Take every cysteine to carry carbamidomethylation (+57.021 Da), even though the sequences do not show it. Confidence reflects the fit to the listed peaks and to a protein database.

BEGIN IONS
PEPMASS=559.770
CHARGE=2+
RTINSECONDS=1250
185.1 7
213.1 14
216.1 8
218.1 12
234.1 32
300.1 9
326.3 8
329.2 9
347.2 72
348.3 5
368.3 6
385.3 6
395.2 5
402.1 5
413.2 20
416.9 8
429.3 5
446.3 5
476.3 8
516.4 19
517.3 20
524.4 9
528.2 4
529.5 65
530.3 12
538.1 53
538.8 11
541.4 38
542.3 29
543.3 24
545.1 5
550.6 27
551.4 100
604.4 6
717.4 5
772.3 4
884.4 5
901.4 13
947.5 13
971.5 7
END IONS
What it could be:
- [Carbamyl]-QDDIKEEAK 0.85
PTMs: carbamylation on the N-terminus
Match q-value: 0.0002
Protein match: Glycine--tRNA ligase beta subunit (glyS, P54381)
Neutral mass: 1117.525 Da
Stretches of unproven order: A8-K9
Explained peaks: 347.2 (y3), 550.6 (parent-H2O(2+)), 901.4 (b7), 947.5 (y8), 218.1 (y2), 329.2 (y3-H2O), 476.3 (y4), 416.9 (y7(2+)), 604.4 (y5), 717.4 (y6), 884.4 (b7-NH3), 402.1 (b3), 772.3 (b6)

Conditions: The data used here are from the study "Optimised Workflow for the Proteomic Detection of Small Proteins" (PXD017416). The sample derives from Bacillus subtilis subsp. subtilis str. 168. Experimental condition: strain: 168 trp+; material: cells; extract: Lys-C digest; method: LTQ Orbitrap Elite, CID. The spectra were recorded with CID fragmentation. MS2 resolution: low (0.5 m/z tolerance).